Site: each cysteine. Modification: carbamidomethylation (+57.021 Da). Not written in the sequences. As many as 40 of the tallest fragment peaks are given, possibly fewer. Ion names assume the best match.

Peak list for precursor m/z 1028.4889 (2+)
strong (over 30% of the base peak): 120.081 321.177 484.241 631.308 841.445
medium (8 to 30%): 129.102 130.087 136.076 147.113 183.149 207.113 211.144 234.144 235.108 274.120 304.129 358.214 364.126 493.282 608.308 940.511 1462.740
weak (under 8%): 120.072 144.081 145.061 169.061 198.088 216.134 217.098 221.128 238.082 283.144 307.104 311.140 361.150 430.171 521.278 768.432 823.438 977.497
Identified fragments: 147.113 [y1 +K], 234.144 [y2 +S], 321.177 [y3 +S], 484.241 [y4 +Y], 631.308 [y5 +F], 841.445 [y7 +PI], 940.511 [y8 +V], 145.061 [b2 +GS], 129.102 [y1-18], 130.087 [y1-17], 216.134 [y2-18], 823.438 [y7-18], 274.120 [b3-18], 361.150 [b4-18], 183.149 [int(PI-28)], 207.113 [int(SF-28)], 211.144 [int(PI)], 217.098 [int(SF-18)], 235.108 [int(SF)], 283.144 [int(FY-28)], 311.140 [int(FY)], 358.214 [int(PIF)], 521.278 [int(PIFY)], 608.308 [int(PIFYS)], 120.081 [imm(F)], 136.076 [imm(Y)]
First choice: GSFSSQGGSSFSVPIFYSSK - probable, 90%
Matched intensity: 86%
Cleavages seen: 8 of 19
Neutral mass: 2054.963 Da
Residues whose order the peaks leave open: G1-S2, F3-S12, P14-I15

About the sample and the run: Origin (species): Homo sapiens. Fragmentation was done with HCD.